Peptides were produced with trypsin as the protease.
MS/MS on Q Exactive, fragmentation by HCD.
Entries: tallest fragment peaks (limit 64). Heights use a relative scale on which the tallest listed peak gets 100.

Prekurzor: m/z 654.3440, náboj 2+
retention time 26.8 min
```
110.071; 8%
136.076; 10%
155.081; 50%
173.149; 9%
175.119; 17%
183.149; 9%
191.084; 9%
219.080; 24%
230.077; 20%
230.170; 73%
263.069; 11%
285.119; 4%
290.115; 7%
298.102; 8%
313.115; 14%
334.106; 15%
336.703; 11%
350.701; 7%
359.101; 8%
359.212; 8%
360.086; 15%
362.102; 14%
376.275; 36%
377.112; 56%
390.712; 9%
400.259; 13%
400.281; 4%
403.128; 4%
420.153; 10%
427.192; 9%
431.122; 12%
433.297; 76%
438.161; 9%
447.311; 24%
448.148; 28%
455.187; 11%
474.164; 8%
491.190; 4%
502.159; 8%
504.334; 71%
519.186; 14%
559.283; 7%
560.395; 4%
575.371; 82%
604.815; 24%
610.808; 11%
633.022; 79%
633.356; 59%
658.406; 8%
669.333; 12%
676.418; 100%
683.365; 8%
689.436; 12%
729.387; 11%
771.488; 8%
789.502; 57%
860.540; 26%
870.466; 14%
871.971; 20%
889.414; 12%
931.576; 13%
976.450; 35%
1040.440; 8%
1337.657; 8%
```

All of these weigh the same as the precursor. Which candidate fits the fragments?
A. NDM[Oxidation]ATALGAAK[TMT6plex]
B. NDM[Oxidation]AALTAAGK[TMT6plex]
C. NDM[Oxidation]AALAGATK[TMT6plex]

Choose B, NDM[Oxidation]AALTAAGK[TMT6plex].

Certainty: 99%
Annotation:
191.08,internal M[Oxidation]A-28
219.08,internal M[Oxidation]A
230.08,b(2)
230.17,whole tag
263.07,internal DM[Oxidation]
290.12,internal M[Oxidation]AA
313.12,b(3)-64
334.11,internal DM[Oxidation]A
359.10,b(3)-18
360.09,b(3)-17
376.28,y(1)
377.11,b(3)
420.15,a(4)
431.12,b(4)-17
433.30,y(2)
448.15,b(4)
455.19,b(5)-64
491.19,a(5)
502.16,b(5)-17
504.33,y(3)
519.19,b(5)
575.37,y(4)
658.41,y(5)-18
676.42,y(5)
771.49,y(6)-18
789.50,y(6)
860.54,y(7)
931.58,y(8)